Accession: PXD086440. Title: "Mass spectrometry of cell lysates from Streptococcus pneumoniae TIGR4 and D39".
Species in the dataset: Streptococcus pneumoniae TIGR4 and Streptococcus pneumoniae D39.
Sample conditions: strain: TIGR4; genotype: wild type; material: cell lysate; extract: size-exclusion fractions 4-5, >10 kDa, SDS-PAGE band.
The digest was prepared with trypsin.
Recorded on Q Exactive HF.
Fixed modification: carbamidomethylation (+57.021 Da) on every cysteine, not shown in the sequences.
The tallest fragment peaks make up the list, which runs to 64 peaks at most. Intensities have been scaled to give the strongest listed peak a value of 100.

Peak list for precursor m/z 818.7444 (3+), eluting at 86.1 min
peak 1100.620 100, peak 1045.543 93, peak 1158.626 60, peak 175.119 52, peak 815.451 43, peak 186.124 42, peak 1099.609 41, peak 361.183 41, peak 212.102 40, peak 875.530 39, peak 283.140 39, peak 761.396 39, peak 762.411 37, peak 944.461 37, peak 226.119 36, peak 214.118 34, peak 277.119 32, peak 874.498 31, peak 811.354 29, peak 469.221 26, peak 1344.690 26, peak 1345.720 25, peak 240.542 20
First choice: NNQQETIPNAWLTEQNWLVR [0.90]
Elemental formula: C108H164N32O34
Calculated monoisotopic mass: 2453.2088 Da
Precursor error: +1.1 ppm
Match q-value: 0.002
From protein: Maltodextrin phosphorylase (malP, P29849)
Explained peaks: [(175.119, "y1"), (283.140, "internal-PNA"), (469.221, "internal-PNAW"), (811.354, "b7-NH3"), (815.451, "y6"), (1045.543, "y8"), (1158.626, "y9")]